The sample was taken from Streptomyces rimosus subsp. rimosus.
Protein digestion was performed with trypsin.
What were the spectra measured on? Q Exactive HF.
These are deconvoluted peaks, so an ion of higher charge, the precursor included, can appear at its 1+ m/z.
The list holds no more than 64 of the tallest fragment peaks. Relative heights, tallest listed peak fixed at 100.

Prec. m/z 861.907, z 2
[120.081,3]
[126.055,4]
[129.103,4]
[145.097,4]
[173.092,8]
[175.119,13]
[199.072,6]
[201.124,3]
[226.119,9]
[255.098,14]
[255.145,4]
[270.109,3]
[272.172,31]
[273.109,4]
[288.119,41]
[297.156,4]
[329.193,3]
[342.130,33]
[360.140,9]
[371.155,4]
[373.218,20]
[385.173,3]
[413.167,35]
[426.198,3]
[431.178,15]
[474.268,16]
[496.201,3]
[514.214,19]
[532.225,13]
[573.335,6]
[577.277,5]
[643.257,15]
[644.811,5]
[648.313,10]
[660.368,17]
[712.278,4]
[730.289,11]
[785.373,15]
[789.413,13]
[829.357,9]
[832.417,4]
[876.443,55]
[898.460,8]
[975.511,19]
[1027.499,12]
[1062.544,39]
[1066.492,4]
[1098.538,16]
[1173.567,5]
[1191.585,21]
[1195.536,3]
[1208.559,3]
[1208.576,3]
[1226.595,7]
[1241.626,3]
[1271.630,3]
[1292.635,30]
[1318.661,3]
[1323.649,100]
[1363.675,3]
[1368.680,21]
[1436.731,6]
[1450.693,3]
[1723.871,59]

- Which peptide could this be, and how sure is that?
  [Acetyl]-TESATESVSESVTTPR - 99%

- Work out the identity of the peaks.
  145.097 AT-CO internal
173.092 AT internal
175.119 y1
201.124 VT internal
255.098 b2-H2O
255.145 y2-NH3
270.109 ESA-H2O internal
272.172 y2
273.109 b2
288.119 ESA internal
342.130 b3-H2O
360.140 b3
373.218 y3
413.167 b4-H2O
431.178 b4
474.268 y4
514.214 b5-H2O
532.225 b5
573.335 y5
643.257 b6-H2O
660.368 y6
730.289 b7-H2O
789.413 y7
829.357 b8-H2O
876.443 y8
975.511 y9
1062.544 y10
1173.567 y11-H2O
1191.585 y11
1292.635 y12
1363.675 y13
1450.693 y14

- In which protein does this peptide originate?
  Oxidoreductase (SRIMR7_21895, A0ABY3Z8M3), residues 2 to 17.

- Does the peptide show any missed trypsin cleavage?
  The peptide contains none.